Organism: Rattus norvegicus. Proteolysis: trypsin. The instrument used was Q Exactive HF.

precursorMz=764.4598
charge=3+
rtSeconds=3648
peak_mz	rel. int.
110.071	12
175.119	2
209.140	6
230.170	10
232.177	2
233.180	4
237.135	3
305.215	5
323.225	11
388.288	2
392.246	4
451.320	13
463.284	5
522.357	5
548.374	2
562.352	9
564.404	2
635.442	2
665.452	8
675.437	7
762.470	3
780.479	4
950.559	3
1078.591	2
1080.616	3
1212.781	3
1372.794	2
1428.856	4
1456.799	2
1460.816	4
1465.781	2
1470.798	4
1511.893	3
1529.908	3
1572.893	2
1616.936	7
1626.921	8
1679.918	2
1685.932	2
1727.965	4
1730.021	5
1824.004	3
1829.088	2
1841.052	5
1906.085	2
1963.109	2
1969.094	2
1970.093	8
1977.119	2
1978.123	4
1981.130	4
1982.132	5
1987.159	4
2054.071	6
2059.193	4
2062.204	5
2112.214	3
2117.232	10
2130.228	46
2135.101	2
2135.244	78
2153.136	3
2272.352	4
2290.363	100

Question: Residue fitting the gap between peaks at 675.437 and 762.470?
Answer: The difference is 87.033, which corresponds to serine (S), residue mass 87.032.

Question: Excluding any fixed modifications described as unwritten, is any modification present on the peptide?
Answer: Reportable modification: yes; a TMTpro tag on the N-terminus, a TMTpro tag on K9 and a TMTpro tag on K13.

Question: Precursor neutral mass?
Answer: Applying (m/z − 1.00728) × 3 yields 2290.358 Da.

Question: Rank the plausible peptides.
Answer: [TMTpro]-SAVISTSEK[TMTpro]DTIK[TMTpro] 99%

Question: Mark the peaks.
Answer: {"y1": 451.320, "y2": 564.404, "y3": 665.452, "y4": 780.479, "y5": 1212.781, "y7": 1428.856, "y8": 1529.908, "y9": 1616.936, "y10": 1730.021, "y11": 1829.088, "b1": 392.246, "b2": 463.284, "b3": 562.352, "b4": 675.437, "b5": 762.470, "b9": 1511.893, "b10": 1626.921, "b11": 1727.965, "b12": 1841.052, "whole tag": 305.215}

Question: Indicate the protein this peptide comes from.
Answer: inositol-1,4-bisphosphate 1-phosphatase (Inpp1, A0ABK0LV86), residues 305 to 317.

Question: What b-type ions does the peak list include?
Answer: b1, b2, b3, b4, b5, b9, b10, b11 and b12.

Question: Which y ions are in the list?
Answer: y1, y2, y3, y4, y5, y7, y8, y9, y10 and y11.